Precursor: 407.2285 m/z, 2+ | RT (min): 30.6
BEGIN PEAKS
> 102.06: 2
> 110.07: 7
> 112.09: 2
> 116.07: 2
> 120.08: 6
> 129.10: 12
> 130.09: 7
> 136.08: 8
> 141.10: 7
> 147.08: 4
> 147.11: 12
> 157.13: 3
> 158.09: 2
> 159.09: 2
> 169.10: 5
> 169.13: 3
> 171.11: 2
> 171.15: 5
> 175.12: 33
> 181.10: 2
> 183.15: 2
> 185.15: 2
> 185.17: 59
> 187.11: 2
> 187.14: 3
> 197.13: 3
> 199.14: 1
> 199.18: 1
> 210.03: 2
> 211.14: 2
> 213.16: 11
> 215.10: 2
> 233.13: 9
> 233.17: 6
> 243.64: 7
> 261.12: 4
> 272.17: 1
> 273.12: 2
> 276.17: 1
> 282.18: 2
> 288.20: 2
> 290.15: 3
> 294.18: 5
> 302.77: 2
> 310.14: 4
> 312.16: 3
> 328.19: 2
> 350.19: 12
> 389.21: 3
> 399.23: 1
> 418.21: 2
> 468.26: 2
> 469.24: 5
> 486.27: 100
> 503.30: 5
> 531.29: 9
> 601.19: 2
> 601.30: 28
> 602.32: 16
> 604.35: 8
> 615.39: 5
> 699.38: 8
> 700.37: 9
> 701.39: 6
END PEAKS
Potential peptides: {"LVDPVDR": "99%"}
Formula: C35H60N10O12 | Matched intensity: 57% | Bonds covered: 6 of 6 | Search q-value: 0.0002 | Residues the ladder does not order: none
Peak annotations: [(175.12, "y1"), (290.15, "y2"), (389.21, "y3"), (486.27, "y4"), (243.64, "y4²⁺"), (601.30, "y5"), (700.37, "y6"), (213.16, "b2"), (328.19, "b3"), (158.09, "y1-NH3"), (273.12, "y2-NH3"), (468.26, "y4-H2O"), (469.24, "y4-NH3"), (185.17, "a2"), (169.13, "int PV-CO"), (187.11, "int VD-CO"), (197.13, "int PV"), (215.10, "int VD"), (312.16, "int VDP"), (112.09, "imm(R-NH3)")]

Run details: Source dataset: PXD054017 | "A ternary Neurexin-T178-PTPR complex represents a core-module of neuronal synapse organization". Organisms in this study: Mus musculus and Rattus norvegicus. For digestion, trypsin was used. MS2 fragmentation method: HCD.